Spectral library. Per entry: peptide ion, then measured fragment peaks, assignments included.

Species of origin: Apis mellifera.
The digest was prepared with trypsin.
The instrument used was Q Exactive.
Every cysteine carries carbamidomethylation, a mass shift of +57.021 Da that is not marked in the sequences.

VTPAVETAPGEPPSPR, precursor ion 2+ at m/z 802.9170
BEGIN PEAKS
(110.072,64)
(129.102,176)
(136.076,83)
(138.054,40)
(147.113,91)
(169.097,233) int(PA)
(171.113,41) int(AV)
(173.128,42) a2
(175.119,138) y1
(200.232,52)
(200.254,282)
(201.123,62) b2
(249.159,83)
(261.155,77)
(268.164,167) int(PAV)
(301.130,41)
(369.210,80) b4
(374.239,99)
(397.206,122) int(PAVE)
(429.229,42)
(480.243,40)
(551.276,43)
(553.311,497) y5
(591.316,274)
(630.401,94)
(746.388,52)
(811.369,39)
(836.259,44)
(836.425,1000) y8
(907.467,233) y9
(908.453,47)
(941.410,53)
(1008.509,360) y10
(1012.440,161)
(1137.557,314) y11
(1138.543,53)
(1156.507,40)
(1233.533,38)
(1307.673,40) y13
(1404.695,55) y14
END PEAKS
Chance of being right: 0.99